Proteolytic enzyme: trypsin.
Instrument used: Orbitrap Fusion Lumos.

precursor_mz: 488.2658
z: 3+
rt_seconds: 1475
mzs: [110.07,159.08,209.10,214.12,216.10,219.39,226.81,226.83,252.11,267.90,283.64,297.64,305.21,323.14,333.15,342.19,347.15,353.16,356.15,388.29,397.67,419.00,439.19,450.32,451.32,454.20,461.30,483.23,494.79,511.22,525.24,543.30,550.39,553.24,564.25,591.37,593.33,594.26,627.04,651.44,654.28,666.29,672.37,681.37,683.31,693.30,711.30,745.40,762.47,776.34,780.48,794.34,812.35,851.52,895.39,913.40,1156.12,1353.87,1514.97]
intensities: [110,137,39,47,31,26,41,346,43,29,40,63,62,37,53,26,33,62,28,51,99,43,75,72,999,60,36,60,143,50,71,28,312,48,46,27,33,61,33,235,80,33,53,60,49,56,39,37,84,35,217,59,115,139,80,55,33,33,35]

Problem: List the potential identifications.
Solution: TGTTNHAETVK(+304.21)
Estimated confidence: high

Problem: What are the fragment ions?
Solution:
immonium H	110.07
b2	159.08
int HA	209.10
int TN	216.10
int NH	252.11
b6-18^2	297.64
whole tag	305.21
int NHA	323.14
b7-18^2	333.15
int TNH	353.16
b8-18^2	397.67
int HAET	439.19
y1	451.32
int TTNH	454.20
y6^2	494.79
y7-17^2	543.30
y2	550.39
y8-18^2	593.33
b6-18	594.26
y3	651.44
b7-17	666.29
y10-18^2	672.37
y10^2	681.37
b7	683.31
y4-18	762.47
y4	780.48
b8-18	794.34
b8	812.35
y5	851.52
b9-18	895.39
b9	913.40

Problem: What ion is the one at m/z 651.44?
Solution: The identity of the m/z 651.44 peak is y3: the last 3 residues (TVK), charge 1+.